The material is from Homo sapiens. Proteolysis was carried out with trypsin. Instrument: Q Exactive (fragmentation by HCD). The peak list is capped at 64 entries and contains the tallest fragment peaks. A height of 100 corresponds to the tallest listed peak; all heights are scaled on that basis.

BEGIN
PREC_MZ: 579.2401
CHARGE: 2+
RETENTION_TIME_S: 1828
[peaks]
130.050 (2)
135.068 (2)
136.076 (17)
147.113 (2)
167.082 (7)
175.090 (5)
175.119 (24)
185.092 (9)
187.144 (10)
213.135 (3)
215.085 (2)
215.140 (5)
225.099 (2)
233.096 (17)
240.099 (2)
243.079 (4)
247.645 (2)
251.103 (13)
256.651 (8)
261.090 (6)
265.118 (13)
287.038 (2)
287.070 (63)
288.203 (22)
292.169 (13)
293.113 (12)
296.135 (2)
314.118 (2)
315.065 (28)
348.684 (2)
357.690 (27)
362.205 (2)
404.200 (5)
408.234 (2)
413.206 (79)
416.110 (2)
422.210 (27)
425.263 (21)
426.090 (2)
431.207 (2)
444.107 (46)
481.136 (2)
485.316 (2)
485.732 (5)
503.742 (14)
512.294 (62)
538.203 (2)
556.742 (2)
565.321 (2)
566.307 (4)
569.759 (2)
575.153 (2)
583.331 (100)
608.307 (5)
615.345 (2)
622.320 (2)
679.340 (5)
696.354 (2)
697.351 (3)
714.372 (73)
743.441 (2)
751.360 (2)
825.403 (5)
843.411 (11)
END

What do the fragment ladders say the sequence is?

The precursor has m/z 579.2401 and charge 2+, which gives a neutral mass of 1156.466 Da.

y ions, from the C-terminus, starting at water plus a proton (19.018):
y1 175.119: +156.101 = R
y2 288.203: +113.084 = L/I
y3 425.263: +137.060 = H
y4 512.294: +87.031 = S
y5 583.331: +71.037 = A
y6 714.372: +131.041 = M
y7 843.411: +129.039 = E
The last y ion falls 314.06 short of MH+, which corresponds to a gap (residues unknown)

The b ions, taken from the N-terminus, build up from a proton (1.007):
b? 315.065: +314.058 = a gap (residues unknown)
b? 444.107: +129.042 = E
b? 575.153: +131.046 = M

From these steps alone: [gap 314.058]EMASHLR. Leu and Ile weigh the same, so both are written L.

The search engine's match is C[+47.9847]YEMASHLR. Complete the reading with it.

The gap of 314.058 is C[+47.9847]Y, calculated 314.057.
The peptide's calculated mass is 1156.464 Da.

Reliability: 0.90
Identified fragments: 136.076 [Imm-Y], 175.119 [y1], 225.099 [internal-SH], 233.096 [internal-EM-CO], 243.079 [internal-EM-H2O], 247.645 [y4-H2O++], 256.651 [y4++], 261.090 [internal-EM], 265.118 [internal-YE-CO], 287.070 [a2], 288.203 [y2], 292.169 [y5++], 293.113 [internal-YE], 296.135 [internal-ASH], 315.065 [b2], 348.684 [y6-H2O++], 357.690 [y6++], 408.234 [y3-NH3], 413.206 [y7-H2O++], 416.110 [a3], 422.210 [y7++], 425.263 [y3], 444.107 [b3], 503.742 [y8++], 512.294 [y4], 565.321 [y5-H2O], 566.307 [y5-NH3], 575.153 [b4], 583.331 [y5], 697.351 [y6-NH3], 714.372 [y6], 825.403 [y7-H2O], 843.411 [y7]